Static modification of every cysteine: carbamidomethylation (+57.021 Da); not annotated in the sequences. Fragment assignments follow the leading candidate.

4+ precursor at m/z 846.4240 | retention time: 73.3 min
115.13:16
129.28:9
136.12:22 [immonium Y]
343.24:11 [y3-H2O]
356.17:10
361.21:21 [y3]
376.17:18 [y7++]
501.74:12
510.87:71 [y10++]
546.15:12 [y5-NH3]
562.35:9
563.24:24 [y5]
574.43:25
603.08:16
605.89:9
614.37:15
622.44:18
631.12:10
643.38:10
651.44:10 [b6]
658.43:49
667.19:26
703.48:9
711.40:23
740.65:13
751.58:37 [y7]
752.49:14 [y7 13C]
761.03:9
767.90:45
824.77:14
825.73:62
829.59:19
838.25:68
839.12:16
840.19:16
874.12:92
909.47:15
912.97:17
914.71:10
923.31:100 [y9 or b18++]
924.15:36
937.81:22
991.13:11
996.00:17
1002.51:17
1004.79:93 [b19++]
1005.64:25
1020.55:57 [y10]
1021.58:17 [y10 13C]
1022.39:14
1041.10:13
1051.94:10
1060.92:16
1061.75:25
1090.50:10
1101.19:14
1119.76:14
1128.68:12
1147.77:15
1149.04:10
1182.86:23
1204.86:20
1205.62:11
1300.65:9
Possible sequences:
1) STLLHVAGLLERPDGGEVYIGGQPTAGMSDGER (confidence 0.90)
Modifications: none
Formula: C144H232N42O50S
Calculated mass: 3381.6623 Da
Precursor mass error: +1.4 ppm
Residues whose order the peaks leave open: S1-V6, A7-Y19, I20-Q23, P24-A26, G27-M28, S29-D30, G31-R33

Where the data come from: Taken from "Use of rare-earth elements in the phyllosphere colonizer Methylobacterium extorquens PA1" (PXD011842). organism=Methylorubrum extorquens PA1. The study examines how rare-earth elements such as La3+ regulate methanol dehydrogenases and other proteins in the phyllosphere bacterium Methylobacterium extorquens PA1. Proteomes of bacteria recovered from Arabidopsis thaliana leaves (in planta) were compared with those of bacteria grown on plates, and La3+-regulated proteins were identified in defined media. Sample details: strain: PA1; material: bacterial cells. The peptides come from proteins digested with trypsin. Instrument: Orbitrap Fusion; fragmentation: HCD. MS2 resolution: low (0.5 m/z tolerance).